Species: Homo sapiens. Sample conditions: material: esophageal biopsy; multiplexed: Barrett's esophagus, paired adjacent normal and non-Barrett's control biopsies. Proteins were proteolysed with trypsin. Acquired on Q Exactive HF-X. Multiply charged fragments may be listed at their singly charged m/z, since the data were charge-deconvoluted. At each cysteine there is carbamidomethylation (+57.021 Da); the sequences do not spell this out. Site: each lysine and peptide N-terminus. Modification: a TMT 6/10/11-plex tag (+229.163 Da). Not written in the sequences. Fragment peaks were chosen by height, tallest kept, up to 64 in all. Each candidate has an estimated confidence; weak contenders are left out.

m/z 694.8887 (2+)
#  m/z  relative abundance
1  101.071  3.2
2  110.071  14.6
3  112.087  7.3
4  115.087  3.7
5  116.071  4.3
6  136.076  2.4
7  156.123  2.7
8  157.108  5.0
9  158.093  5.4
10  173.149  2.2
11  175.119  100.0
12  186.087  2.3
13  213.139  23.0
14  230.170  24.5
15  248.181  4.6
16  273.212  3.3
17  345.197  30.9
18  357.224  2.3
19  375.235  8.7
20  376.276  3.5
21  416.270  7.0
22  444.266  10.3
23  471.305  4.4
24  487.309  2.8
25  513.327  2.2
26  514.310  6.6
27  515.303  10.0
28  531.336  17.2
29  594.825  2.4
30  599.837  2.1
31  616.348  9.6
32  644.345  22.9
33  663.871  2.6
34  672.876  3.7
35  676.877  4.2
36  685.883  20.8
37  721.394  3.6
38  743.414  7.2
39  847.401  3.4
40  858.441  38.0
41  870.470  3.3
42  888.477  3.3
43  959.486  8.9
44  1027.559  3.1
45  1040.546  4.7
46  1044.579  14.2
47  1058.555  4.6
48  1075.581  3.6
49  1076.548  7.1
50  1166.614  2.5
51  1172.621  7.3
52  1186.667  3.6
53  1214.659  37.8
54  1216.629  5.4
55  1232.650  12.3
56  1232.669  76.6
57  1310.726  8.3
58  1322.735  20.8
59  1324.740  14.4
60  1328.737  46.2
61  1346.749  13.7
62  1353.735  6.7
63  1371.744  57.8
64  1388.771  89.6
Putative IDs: {"DVAEVDTVRR": "confident"}
Mods: only the fixed ones
Calculated monoisotopic mass: 1387.7622 Da
Mass error: +0.4 ppm
Bond coverage: 9 of 9
From protein: Plectin (PLEC, Q15149)
Location: 3146-3155
Taxon: Homo sapiens
Residues whose order the peaks leave open: none
Ion assignments: 175.119: y1, 531.336: y4, 1044.579: y9, 345.197: b1, 444.266: b2, 515.303: b3, 644.345: b4, 743.414: b5, 858.441: b6, 959.486: b7, 1058.555: b8, 1214.659: b9, 157.108: y1-H2O, 158.093: y1-NH3, 513.327: y4-H2O, 514.310: y4-NH3, 1027.559: y9-NH3, 1040.546: b8-H2O, 416.270: a2, 487.309: a3, 616.348: a4, 1186.667: a9, 685.883: prec-H2O 2+, 1388.771: prec, 357.224: int TVR, 112.087: immonium R-NH3, 230.170: intact tag